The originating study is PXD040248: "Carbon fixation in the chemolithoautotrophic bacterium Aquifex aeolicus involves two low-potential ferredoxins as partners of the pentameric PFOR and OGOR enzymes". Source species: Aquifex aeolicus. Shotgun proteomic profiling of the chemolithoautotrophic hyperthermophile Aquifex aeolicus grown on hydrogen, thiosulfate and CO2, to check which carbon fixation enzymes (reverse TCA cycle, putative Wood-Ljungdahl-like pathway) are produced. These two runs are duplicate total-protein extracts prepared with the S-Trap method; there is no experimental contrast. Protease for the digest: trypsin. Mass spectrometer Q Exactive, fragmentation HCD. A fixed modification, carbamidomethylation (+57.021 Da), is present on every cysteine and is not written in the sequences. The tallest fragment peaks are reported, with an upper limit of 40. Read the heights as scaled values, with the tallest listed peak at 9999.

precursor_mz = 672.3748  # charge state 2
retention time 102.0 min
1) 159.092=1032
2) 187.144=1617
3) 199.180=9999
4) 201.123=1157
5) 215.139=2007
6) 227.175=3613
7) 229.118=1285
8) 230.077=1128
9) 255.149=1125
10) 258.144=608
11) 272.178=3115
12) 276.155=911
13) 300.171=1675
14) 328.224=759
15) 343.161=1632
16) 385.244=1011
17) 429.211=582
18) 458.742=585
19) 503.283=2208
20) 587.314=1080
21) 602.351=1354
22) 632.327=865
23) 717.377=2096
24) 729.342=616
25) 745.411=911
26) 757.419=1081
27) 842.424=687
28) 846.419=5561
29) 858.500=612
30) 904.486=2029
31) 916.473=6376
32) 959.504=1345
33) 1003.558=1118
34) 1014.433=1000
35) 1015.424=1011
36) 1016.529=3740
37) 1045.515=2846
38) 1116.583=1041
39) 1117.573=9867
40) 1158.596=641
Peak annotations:
y2: 276.16
y4: 503.28
y5: 602.35
y6: 717.38
y7: 846.42
y8: 959.50
y9: 1016.53
y10: 1117.57
b2: 227.18
b3: 328.22
b4: 385.24
y2-H2O: 258.14
a2: 199.18
internal IT-CO: 187.14
internal IT: 215.14
Best hit: LITGIEDVNIEK
Confidence: high
Molecular formula: C59H102N14O21 | Calculated monoisotopic mass: 1342.7344 Da | Mass error: +0.5 ppm | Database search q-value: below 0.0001 | From protein: Beta sliding clamp (dnaN, O67725) | Residues: 200-211 | Organism: Aquifex aeolicus | Precursor neutral mass: 1342.735 Da | Residues whose order the peaks leave open: N9-I10, E11-K12